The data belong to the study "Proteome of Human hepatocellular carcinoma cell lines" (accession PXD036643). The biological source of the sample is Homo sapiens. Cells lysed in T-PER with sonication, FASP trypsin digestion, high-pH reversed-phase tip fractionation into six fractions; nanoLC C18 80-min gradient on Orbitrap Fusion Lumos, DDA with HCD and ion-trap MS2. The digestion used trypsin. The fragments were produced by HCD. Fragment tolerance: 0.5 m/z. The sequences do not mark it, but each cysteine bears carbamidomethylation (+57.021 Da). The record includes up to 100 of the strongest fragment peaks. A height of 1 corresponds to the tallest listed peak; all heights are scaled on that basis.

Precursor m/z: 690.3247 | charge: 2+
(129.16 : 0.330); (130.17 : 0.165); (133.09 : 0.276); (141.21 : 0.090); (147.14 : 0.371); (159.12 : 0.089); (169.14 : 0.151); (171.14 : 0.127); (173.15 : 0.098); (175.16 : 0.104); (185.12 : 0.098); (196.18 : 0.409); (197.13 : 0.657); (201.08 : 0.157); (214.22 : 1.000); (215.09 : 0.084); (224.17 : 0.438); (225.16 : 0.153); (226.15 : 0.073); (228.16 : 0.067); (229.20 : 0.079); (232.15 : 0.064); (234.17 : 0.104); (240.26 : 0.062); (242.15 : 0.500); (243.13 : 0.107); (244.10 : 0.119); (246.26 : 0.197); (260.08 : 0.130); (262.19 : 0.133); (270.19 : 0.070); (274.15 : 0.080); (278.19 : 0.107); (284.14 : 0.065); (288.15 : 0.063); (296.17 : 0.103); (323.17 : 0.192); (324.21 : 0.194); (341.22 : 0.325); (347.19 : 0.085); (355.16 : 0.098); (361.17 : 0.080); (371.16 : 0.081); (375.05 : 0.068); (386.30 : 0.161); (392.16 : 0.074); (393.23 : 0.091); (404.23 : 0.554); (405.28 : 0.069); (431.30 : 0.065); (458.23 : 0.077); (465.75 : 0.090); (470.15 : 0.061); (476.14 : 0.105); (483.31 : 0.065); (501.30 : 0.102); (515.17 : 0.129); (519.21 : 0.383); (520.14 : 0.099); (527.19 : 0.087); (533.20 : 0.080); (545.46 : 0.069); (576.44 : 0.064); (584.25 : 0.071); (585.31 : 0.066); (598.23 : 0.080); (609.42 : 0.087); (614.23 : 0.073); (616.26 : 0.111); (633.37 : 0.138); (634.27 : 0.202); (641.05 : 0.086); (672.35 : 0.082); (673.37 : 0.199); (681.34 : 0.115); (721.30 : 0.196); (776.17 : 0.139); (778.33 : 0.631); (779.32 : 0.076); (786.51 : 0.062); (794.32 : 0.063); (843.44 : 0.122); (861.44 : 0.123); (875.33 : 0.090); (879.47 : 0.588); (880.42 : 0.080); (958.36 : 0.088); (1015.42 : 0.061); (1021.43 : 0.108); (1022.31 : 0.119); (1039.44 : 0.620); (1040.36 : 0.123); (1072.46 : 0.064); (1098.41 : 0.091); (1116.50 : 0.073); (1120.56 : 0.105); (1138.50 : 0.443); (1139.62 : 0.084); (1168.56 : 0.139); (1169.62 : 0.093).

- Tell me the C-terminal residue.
  Lysine [K].

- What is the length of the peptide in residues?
  Number of residues: 13.

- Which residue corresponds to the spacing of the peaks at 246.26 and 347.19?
  Gap of 100.93 observed, consistent with residue mass 101.05 for threonine (T).

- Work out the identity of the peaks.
  y1 +K	147.14
y2 +V	246.26
y3 +T	347.19
y4 +G	404.23
y5 +D	519.21
y6 +D	634.27
y7 +S	721.30
y7++	361.17
y8 +G	778.33
y9 +T	879.47
y10 +C	1039.44
y11 +V	1138.50
b2 +QL	242.15
b3 +V	341.22
y1-H2O	129.16
y2-H2O	228.16
y2-NH3	229.20
y6-H2O	616.26
y10-H2O	1021.43
b2-H2O	224.17
b3-H2O	323.17
b3-NH3	324.21
b4-H2O	483.31
b5-H2O	584.25
b8-H2O	843.44
b9-H2O	958.36
b10-H2O	1015.42
b11-H2O	1116.50
a2	214.22
b4 or y5-H2O	501.30
b8 or y9-H2O	861.44
parent-H2O++	681.34
y4 M+1	405.28
y5 M+1	520.14
y8 M+1	779.32
y9 M+1	880.42
y10 M+1	1040.36
y11 M+1	1139.62

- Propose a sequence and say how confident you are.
  QLVCTGSDDGTVK
Posterior probability: 0.99